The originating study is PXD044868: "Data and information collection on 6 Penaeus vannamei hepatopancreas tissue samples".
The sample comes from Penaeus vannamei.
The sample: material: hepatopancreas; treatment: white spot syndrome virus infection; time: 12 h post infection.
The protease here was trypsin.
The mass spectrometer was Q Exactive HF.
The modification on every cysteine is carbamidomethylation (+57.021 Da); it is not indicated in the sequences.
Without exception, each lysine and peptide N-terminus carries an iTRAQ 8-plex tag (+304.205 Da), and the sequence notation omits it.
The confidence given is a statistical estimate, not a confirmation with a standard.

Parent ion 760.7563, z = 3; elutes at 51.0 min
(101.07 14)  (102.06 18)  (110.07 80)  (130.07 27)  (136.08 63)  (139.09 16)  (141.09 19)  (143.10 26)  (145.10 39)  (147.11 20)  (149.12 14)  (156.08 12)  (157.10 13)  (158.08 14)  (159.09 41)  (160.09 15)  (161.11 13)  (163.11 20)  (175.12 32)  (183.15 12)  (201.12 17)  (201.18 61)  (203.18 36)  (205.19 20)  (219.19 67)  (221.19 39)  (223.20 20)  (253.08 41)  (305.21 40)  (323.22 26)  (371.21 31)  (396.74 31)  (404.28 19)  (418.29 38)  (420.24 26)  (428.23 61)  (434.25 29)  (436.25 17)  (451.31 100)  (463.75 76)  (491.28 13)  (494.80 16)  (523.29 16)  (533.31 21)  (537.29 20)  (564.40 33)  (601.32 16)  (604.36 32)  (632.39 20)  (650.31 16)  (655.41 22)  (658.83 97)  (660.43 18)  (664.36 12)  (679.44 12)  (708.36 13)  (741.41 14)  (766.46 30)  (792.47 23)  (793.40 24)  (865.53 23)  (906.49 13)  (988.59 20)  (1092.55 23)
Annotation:
101.07  imm(Q)
110.07  imm(H)
371.21  b4++
420.24  b1+
428.23  b5++
451.31  y1+
463.75  b6++
491.28  b2+
537.29  b7++
564.40  y2+
601.32  b8++
604.36  b3+
650.31  b9-NH3++
658.83  b9++
708.36  b10++
741.41  b4+
766.46  y4+
865.53  y5+
Top candidate: DALHNAFQDVVSDIK [0.99]
Mods: only the fixed ones; Formula: C87[13C]14H162N26[15N]2O31; Error: +4.4 ppm; Matched intensity: 38%; Bonds covered: 13 of 14; Specificity: one end was not made by the enzyme; Order not shown by the fragments: S12-D13